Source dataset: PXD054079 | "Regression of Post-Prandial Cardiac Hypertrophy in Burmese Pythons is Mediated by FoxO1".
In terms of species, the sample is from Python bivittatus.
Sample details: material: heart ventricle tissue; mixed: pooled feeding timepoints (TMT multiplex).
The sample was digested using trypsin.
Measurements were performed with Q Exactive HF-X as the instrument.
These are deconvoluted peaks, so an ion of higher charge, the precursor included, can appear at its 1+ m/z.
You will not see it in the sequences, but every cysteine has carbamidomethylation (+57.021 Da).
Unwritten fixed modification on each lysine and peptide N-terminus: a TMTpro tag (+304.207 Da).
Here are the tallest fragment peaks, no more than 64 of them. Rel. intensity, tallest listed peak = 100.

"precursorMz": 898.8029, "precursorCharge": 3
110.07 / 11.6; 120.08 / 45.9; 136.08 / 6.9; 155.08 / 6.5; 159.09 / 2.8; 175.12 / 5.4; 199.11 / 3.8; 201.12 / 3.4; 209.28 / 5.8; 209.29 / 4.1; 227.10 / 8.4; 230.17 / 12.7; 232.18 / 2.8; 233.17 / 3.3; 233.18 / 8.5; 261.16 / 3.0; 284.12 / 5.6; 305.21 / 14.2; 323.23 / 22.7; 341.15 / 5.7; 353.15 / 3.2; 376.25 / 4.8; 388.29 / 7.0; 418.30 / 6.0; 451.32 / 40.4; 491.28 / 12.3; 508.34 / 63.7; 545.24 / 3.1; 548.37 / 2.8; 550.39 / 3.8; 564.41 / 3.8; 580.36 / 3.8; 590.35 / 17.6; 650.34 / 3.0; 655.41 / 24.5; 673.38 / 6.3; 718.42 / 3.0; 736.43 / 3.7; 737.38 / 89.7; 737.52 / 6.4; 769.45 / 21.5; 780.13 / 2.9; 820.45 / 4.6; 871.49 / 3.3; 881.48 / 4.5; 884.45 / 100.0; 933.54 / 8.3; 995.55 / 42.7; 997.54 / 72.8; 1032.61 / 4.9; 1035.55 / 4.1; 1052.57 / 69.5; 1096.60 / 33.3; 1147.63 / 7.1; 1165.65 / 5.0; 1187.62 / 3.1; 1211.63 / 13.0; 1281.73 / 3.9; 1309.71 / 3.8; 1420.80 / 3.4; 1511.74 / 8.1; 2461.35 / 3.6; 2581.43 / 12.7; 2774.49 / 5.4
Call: ADVM[Oxidation]FLVDSSGSIGPENFGK (high, 99%)
Mods: oxidation on M4
Elemental formula: C107[13C]14H190N24[15N]4O38S
Calculated monoisotopic mass: 2693.3868 Da
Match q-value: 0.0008
Explained peaks: 884.45 [b5], 737.38 [b4], 997.54 [b6], 1052.57 [y7], 508.34 [y2], 120.08 [imm. F], 995.55 [y6], 451.32 [y1], 1096.60 [b7], 655.41 [y3], 769.45 [y4], 590.35 [b3], 305.21 [tag ion], 1211.63 [b8], 491.28 [b2], 227.10 [internal PE], 933.54 [b6-CH4SO], 1511.74 [b12-H2O], 1147.63 [b8-CH4SO], 155.08 [internal GP], 673.38 [b4-CH4SO], 341.15 [internal PEN], 284.12 [internal GPE], 1165.65 [y8], 1032.61 [b7-CH4SO], 376.25 [b1], 820.45 [b5-CH4SO], 1035.55 [y7-NH3], 1309.71 [y10], 199.11 [internal PE-CO], 201.12 [internal SI], 233.17 [internal FL-CO], 545.24 [internal PENFG], 261.16 [internal FL]